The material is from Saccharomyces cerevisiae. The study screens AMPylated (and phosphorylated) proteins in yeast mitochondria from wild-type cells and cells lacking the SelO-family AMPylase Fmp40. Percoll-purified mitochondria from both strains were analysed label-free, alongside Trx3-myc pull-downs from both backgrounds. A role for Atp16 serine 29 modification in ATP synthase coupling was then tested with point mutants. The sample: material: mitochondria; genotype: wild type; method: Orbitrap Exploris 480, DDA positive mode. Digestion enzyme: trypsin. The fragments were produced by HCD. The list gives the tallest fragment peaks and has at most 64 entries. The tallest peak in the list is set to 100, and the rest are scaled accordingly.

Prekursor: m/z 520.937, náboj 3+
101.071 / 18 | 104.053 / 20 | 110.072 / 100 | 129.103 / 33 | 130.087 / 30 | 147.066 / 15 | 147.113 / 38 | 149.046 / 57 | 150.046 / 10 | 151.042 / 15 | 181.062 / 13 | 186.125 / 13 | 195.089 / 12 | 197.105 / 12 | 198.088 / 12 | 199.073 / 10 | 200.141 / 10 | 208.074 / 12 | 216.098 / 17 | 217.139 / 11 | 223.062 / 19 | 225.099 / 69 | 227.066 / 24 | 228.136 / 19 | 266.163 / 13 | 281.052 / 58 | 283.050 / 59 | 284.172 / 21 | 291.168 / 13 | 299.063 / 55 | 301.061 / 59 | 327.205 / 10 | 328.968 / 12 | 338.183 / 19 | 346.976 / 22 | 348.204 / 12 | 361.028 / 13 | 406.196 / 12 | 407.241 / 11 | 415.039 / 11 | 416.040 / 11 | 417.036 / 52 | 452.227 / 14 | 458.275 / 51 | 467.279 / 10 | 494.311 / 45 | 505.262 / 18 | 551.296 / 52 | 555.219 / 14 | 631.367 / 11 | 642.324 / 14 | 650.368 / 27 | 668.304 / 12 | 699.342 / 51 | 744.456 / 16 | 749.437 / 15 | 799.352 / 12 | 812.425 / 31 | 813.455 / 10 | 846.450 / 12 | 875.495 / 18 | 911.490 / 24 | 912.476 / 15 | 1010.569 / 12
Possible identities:
1) QDGGTNLMLHPLHK [strong]
Calculated mass: 1559.7878 Da; Matched intensity: 32%; Backbone bonds with an ion: 6 of 13; Order not fixed by the main ion series: Q1-L7, P11-L12
Fragment annotation:
mz,ion
110.072,immonium H
699.342,b13-NH3²⁺
494.311,y4
147.113,y1
129.103,y1-H2O
130.087,y1-NH3
227.066,b2-NH3
284.172,y2
104.053,immonium M
101.071,a1
875.495,y7
216.098,a2
744.456,y6
555.219,b6-H2O
266.163,y2-H2O
668.304,b7-H2O
348.204,int(LHP)
631.367,y5